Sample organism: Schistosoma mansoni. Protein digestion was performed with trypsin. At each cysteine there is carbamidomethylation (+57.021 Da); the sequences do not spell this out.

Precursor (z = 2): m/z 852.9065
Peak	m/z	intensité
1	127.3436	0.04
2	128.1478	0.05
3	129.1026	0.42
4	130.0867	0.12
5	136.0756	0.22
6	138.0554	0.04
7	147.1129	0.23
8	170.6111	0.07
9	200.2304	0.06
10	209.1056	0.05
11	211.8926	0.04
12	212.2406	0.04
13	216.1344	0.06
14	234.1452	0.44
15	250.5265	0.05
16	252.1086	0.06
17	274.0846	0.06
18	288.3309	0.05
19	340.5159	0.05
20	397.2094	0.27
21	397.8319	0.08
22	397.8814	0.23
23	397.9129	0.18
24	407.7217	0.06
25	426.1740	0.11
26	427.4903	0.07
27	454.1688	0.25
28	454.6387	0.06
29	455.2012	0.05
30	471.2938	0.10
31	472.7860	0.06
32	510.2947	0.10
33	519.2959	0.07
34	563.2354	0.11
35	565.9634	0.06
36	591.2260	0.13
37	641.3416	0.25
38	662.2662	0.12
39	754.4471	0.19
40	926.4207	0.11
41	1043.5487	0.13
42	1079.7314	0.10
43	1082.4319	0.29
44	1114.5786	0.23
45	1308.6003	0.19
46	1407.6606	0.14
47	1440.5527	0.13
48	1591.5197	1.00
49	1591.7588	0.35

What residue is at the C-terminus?
Lysine, K.

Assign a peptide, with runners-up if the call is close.
DSNHHAYQELLYSK
Estimated probability: 99%

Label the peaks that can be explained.
y1 = 147.11; y2 = 234.15; y3 = 397.21; y4 = 510.29; y8 = 1043.55; y9 = 1114.58; b4 = 454.17; b5 = 591.23; b6 = 662.27; b9 = 1082.43; b11 = 1308.60; y1-H2O = 129.10; y1-NH3 = 130.09; y2-H2O = 216.13; a4 = 426.17; a5 = 563.24; immonium Y = 136.08

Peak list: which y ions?
y1, y2, y3, y4, y8 and y9.

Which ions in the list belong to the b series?
b4, b5, b6, b9 and b11.

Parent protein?
6-phosphogluconolactonase (G4LV80), residues 78 to 91.

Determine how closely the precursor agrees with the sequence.
The calculated value is m/z 852.9025, and the resulting error is +4.7 ppm.